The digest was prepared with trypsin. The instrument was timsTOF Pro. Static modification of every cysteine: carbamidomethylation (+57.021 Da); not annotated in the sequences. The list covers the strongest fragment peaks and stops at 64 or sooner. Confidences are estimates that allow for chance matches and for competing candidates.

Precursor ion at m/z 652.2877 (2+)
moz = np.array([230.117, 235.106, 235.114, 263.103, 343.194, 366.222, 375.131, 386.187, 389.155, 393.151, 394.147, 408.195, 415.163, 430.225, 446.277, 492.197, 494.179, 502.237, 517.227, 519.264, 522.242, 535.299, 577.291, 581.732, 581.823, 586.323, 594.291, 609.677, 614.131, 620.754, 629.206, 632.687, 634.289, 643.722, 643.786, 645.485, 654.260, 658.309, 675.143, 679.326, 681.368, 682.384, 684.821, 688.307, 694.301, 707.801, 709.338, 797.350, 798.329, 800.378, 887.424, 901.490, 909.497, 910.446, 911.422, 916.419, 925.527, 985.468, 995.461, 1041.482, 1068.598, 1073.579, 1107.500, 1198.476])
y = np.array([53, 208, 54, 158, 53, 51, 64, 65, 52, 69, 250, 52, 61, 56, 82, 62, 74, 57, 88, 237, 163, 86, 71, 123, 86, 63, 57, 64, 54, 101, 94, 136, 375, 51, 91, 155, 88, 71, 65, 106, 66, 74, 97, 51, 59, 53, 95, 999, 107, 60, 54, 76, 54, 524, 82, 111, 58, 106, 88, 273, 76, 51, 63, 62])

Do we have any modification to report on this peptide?
No, none.

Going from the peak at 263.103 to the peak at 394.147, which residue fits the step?
It works out to 131.044, which fits methionine (M) (residue mass 131.040).

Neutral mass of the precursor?
Multiplying (m/z − 1.00728) by 2 gives a neutral mass of 1302.561 Da.

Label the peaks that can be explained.
y6 at 797.350, y7 at 910.446, y5 at 634.289, y8 at 1041.482, b3 at 394.147, y4 at 519.264, a2 at 235.106, b2 at 263.103, p-NH3^2 at 643.786, y4-NH3 at 502.237, MIY internal at 408.195

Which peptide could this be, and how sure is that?
DFMIYDWASR
Confidence in the match: secure, 99%

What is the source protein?
Lipolytic protein G-D-S-L family (Amuc_1022, B2UQW3), residues 103 to 112.